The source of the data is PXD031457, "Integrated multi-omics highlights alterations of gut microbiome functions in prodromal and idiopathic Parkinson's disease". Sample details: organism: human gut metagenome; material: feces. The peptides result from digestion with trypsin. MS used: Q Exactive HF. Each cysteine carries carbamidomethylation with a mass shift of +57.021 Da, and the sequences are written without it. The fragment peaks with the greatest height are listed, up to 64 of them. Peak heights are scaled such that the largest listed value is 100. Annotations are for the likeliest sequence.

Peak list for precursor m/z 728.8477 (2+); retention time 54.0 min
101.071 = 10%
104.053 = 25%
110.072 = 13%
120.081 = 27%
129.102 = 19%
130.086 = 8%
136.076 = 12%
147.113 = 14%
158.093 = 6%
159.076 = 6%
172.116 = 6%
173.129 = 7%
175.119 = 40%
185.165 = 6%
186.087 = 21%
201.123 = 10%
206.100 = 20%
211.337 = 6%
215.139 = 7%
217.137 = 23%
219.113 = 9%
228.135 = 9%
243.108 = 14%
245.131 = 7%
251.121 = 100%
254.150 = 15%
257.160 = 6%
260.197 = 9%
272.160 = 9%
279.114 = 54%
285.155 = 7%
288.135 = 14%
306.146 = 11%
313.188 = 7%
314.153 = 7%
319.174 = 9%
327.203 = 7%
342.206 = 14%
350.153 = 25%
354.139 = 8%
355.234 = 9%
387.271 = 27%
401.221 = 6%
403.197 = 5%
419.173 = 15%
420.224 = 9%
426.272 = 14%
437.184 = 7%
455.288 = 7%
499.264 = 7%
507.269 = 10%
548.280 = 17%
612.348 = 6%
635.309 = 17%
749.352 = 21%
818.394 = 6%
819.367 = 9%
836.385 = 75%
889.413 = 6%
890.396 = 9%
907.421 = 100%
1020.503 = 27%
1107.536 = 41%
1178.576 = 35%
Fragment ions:
y1	175.119
y3	319.174
y4	420.224
y6	548.280
y7	635.309
y8	749.352
y9	836.385
y10	907.421
y11	1020.503
y12	1107.536
y13	1178.576
b2	279.114
b3	350.153
b4	437.184
y1-17	158.093
y4-17	403.197
y9-17	819.367
y10-18	889.413
y10-17	890.396
b4-18	419.173
a2	251.121
internal AS	159.076
internal SL-28	173.129
internal SL	201.123
internal FA	219.113
internal ASL-18	254.150
internal ASL	272.160
internal FAS-18	288.135
internal FAS	306.146
Imm-M	104.053
Imm-F	120.081
Best candidate: MFASLASNSGATGSR [near certain, 99%]
PTMs: none
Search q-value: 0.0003
Neutral mass: 1455.681 Da